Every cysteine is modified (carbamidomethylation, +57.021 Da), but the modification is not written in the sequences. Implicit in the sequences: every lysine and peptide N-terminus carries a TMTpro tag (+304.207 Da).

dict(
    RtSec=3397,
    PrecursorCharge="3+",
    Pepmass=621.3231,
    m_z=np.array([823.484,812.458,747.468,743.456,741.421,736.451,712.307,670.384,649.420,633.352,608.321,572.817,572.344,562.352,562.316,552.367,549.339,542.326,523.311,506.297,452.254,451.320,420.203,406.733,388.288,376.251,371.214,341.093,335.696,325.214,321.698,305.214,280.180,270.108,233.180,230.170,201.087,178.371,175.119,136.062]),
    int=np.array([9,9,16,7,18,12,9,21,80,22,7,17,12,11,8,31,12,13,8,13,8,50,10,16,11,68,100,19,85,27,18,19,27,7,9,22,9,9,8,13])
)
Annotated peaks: 649.420 y3; 376.251 b1; 451.320 y1; 552.367 y2; 325.214 y3++; 670.384 b4-H3PO4; 305.214 cleaved tag; 741.421 b5-H3PO4; 542.326 b3-H3PO4; 736.451 y4; 812.458 b6-H3PO4; 823.484 y5
Possible identities:
  APS[+79.9663]QAAESSPTK [99%]
Elemental formula: C64[13C]14H131N16[15N]4O29P
Intensity explained: 41%
Bonds covered: 6 of 11
From protein: RalBP1-associated Eps domain-containing protein 2 (Reps2, Q80XA6)
Location: 529-540

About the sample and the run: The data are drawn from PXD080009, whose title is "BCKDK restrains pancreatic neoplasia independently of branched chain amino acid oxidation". Origin (species): Mus musculus. Pancreas ground under liquid nitrogen, lysed with SDC, S-trap tryptic digestion, TMTpro 16-plex labelling, Fe-NTA phosphopeptide enrichment, nanoLC Orbitrap Fusion Lumos with FAIMS, DDA hrMS2. Conditions of this sample: material: pancreas tissue; extract: phosphopeptide enrichment (Fe-NTA). For digestion, trypsin was used. Instrument and fragmentation method: Orbitrap Fusion Lumos, HCD.